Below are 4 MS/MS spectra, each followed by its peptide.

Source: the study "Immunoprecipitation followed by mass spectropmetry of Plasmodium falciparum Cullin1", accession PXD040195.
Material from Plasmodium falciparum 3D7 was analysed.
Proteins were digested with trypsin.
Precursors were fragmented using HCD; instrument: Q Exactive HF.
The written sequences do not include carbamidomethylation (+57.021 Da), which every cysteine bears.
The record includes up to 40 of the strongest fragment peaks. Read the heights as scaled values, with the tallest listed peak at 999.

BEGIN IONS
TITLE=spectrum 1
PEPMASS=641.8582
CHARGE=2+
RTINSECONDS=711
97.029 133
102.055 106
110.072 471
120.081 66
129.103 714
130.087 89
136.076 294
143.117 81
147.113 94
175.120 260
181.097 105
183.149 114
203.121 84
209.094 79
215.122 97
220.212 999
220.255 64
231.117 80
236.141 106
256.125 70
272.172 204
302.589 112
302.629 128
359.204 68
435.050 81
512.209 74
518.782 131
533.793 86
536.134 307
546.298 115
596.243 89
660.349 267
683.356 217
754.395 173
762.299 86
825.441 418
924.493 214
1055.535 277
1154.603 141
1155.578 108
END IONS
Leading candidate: KVMVAAHGNSLR (99%)
Mods: none | Chemical formula: C54H95N19O15S | Bonds covered: 8 of 11 | Protein's organism: Plasmodium falciparum
Identified fragments:
- Imm-H, 110.072
- y_1, 175.120
- b_3, 359.204
- y_5, 546.298
- y_6, 683.356
- y_7, 754.395
- y_8, 825.441
- y_9, 924.493
- y_10, 1055.535
- y_11, 1154.603

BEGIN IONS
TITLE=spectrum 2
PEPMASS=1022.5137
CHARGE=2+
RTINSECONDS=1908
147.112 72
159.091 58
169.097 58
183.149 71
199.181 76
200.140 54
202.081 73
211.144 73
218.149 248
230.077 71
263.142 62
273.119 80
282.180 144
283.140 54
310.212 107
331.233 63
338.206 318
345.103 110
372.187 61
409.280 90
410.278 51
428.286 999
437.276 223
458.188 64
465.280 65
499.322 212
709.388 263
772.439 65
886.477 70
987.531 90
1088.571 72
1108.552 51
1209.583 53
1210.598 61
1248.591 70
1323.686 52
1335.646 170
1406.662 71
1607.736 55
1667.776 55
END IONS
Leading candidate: (pyro)-QLIVSNASCTTNCLAPLAK (99%)
Mods: cyclisation to pyroglutamate on the N-terminus | Chemical formula: C86H146N24O29S2 | Bonds covered: 14 of 18 | Protein's organism: Plasmodium falciparum
Identified fragments:
- y_1, 147.112
- int(AP), 169.097
- int(PL-CO), 183.149
- y_2-H2O, 200.140
- int(SN), 202.081
- int(PL), 211.144
- y_2, 218.149
- int(SNA), 273.119
- int(LAP), 282.180
- a_3, 310.212
- y_3, 331.233
- b_3, 338.206
- int(VSNA), 372.187
- a_4, 409.280
- y_4-H2O, 410.278
- y_4, 428.286
- b_4, 437.276
- y_5, 499.322
- b_7, 709.388
- y_7, 772.439
- y_8, 886.477
- y_9, 987.531
- y_10, 1088.571
- y_11, 1248.591
- y_12, 1335.646
- y_13, 1406.662
- y_15, 1607.736

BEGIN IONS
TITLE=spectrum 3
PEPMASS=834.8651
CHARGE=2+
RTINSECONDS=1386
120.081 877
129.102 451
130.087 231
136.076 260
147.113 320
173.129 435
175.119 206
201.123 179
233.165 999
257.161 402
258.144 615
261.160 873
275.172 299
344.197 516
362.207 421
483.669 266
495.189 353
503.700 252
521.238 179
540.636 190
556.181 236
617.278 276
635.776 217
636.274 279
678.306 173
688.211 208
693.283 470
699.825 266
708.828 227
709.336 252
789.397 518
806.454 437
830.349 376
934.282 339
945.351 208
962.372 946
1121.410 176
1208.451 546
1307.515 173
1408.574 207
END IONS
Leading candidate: LFTVSCMHGDMDQK (99%)
Mods: only the fixed ones | Chemical formula: C69H109N19O23S3 | Bonds covered: 10 of 13 | Protein's organism: Plasmodium falciparum
Identified fragments:
- Imm-F, 120.081
- y_1-H2O, 129.102
- y_1-NH3, 130.087
- y_1, 147.113
- int(TV-CO), 173.129
- int(TV), 201.123
- a_2, 233.165
- y_2-H2O, 257.161
- y_2-NH3, 258.144
- b_2, 261.160
- y_2, 275.172
- b_3-H2O, 344.197
- b_3, 362.207
- y_4, 521.238
- y_5, 636.274
- y_6, 693.283
- y_7, 830.349
- y_9, 1121.410
- y_10, 1208.451
- y_11, 1307.515
- y_12, 1408.574

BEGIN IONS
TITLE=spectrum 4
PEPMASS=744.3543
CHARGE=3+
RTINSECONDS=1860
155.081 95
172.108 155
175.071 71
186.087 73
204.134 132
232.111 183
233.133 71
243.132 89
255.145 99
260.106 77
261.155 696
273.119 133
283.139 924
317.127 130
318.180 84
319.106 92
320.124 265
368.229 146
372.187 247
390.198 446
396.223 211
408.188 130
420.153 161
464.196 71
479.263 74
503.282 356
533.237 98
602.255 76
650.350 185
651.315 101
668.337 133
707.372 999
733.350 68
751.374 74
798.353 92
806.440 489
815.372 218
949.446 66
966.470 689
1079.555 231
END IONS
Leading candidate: SSYPGQITGNM(ox)ICVGFLEGGK (99%)
Mods: oxidation on M11 | Chemical formula: C96H151N25O32S2 | Bonds covered: 11 of 20 | Protein's organism: Sus scrofa
Identified fragments:
- int(PG), 155.081
- b_2, 175.071
- int(GQ), 186.087
- y_2, 204.134
- int(CV-CO), 232.111
- int(LE), 243.132
- int(CV), 260.106
- y_3, 261.155
- int(TGN), 273.119
- int(PGQ), 283.139
- int(CVG), 317.127
- int(GFL), 318.180
- int(GNM(ox)), 319.106
- b_3-H2O, 320.124
- y_4-H2O, 372.187
- y_4, 390.198
- int(PGQI), 396.223
- int(TGNM(ox)), 420.153
- int(CVGF), 464.196
- y_5, 503.282
- b_6-H2O, 602.255
- y_6, 650.350
- y_7, 707.372
- b_7, 733.350
- y_8, 806.440
- y_9-NH3, 949.446
- y_9, 966.470
- y_10, 1079.555